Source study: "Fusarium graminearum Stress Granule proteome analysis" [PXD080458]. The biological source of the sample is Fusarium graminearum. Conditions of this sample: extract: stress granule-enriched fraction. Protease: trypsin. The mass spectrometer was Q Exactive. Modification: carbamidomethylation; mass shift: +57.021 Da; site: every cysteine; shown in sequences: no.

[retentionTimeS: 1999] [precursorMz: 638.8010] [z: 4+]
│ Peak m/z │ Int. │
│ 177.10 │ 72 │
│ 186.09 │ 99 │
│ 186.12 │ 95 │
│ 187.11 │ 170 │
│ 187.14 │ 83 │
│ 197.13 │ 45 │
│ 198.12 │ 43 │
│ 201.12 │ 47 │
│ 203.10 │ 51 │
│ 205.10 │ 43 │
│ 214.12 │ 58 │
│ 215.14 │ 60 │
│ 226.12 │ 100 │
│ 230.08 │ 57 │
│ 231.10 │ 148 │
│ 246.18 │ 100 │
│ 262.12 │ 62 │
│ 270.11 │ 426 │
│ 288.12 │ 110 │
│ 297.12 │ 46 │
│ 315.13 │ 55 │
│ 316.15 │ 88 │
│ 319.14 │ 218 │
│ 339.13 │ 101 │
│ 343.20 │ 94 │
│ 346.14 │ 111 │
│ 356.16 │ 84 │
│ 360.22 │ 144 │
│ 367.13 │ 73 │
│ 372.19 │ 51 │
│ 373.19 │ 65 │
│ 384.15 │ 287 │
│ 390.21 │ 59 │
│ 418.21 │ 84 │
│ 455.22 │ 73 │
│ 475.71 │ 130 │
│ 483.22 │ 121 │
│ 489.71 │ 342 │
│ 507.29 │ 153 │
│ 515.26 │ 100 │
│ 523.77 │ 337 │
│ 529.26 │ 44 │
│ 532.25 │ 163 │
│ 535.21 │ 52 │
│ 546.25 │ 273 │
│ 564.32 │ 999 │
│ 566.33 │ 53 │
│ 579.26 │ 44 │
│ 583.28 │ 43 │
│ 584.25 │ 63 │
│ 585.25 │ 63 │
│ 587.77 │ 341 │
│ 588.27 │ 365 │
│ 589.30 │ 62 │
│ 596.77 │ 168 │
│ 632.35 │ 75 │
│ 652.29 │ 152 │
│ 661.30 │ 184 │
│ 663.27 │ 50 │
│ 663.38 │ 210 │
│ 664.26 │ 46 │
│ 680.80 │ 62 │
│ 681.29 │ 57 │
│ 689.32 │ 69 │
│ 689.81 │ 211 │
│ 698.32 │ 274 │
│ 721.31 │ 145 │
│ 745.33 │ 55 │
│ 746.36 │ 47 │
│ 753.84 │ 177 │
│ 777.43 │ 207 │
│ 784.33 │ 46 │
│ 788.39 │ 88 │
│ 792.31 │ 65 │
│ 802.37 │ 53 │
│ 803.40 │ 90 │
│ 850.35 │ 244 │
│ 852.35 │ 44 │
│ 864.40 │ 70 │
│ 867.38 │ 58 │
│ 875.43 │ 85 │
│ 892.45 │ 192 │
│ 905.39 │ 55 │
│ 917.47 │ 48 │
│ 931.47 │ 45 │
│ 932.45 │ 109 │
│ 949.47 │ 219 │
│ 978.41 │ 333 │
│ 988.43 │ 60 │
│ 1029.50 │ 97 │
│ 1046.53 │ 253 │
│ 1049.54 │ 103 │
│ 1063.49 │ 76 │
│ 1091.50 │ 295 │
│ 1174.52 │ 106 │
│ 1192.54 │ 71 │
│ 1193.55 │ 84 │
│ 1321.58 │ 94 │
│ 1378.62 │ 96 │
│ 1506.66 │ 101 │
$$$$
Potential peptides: {"SVEMHHEQLTEGQPGDNVGFNVK": 0.99}
PTMs: none | Calculated monoisotopic mass: 2551.1762 Da | Precursor error: -0.5 ppm | Bonds covered: 19 of 22 | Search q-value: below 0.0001 | Observed mass: 2551.175 Da | Residues whose order the peaks leave open: S1-V2, M4-H5, V22-K23
Ions assigned: {"177.10": "internal GF-CO", "186.09": "internal GQ", "186.12": "internal NV-CO", "187.11": "b2", "187.14": "internal LT-CO", "197.13": "internal LT-H2O", "198.12": "internal QP-CO", "203.10": "internal TE-CO", "205.10": "internal GF", "214.12": "internal NV", "215.14": "internal LT", "226.12": "internal QP", "230.08": "internal DN", "231.10": "internal TE", "246.18": "y2", "262.12": "internal FN", "270.11": "internal PGD", "288.12": "internal TEG", "297.12": "internal EGQ-H2O", "315.13": "internal EGQ", "316.15": "b3", "319.14": "internal GFN", "343.20": "y3-NH3", "360.22": "y3", "384.15": "internal PGDN", "418.21": "internal NVGF", "483.22": "internal PGDNV", "489.71": "b8++", "507.29": "y4", "515.26": "y10-NH3++", "523.77": "y10++", "535.21": "internal EMHH", "546.25": "b9++", "564.32": "y5", "584.25": "b5", "587.77": "b10-H2O++", "588.27": "b10-NH3++", "596.77": "b10++", "652.29": "b11-H2O++", "661.30": "b11++", "663.38": "y6", "680.80": "b12-H2O++", "681.29": "b12-NH3++", "689.81": "b12++", "721.31": "b6", "745.33": "b13-NH3++", "746.36": "y20+++", "753.84": "b13++", "777.43": "y7", "802.37": "b14++", "850.35": "b7", "875.43": "y8-NH3", "892.45": "y8", "931.47": "y9-H2O", "932.45": "y9-NH3", "949.47": "y9", "978.41": "b8", "1029.50": "y10-NH3", "1046.53": "y10", "1063.49": "a9", "1091.50": "b9", "1174.52": "b10-H2O", "1192.54": "b10", "1193.55": "b10 M+1", "1321.58": "b11", "1378.62": "b12", "1506.66": "b13"}